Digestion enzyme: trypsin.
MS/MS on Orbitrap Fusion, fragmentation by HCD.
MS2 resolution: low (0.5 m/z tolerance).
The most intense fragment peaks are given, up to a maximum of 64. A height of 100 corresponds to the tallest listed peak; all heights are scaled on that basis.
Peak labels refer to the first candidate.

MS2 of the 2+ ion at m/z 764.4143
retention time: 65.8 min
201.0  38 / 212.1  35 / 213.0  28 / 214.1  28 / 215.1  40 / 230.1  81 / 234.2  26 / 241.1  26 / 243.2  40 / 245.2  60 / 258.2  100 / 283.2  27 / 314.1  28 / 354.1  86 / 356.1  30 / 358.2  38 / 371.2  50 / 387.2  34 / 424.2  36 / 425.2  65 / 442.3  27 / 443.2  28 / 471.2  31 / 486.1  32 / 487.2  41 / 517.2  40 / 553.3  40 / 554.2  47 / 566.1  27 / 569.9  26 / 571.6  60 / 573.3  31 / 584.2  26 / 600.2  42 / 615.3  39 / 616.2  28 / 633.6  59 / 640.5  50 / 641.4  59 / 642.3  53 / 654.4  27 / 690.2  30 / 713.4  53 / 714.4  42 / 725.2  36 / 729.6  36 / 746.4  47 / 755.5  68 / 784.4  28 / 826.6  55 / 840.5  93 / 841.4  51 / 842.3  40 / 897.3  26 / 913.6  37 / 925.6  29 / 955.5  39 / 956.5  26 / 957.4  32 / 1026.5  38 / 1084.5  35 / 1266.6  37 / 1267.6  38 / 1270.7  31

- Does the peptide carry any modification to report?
  No, none to report.

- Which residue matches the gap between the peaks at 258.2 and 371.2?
  A gap of 113.0 fits leucine or isoleucine (L/I), residue mass 113.1.

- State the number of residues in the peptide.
  Residues: 13.

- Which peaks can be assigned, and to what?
  245.2 = y2+, 615.3 = y5+, 729.6 = y6+, 1270.7 = y11+, 258.2 = b2+, 371.2 = b3+, 442.3 = b4+, 913.6 = b8+, 241.1 = b2-NH3+, 424.2 = b4-H2O+, 425.2 = b4-NH3+, 553.3 = b5-H2O+, 554.2 = b5-NH3+, 230.1 = a2+, 755.5 = precursor-H2O++

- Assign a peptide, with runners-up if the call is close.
    QELAEIDNKIEIL (almost certain, 99%)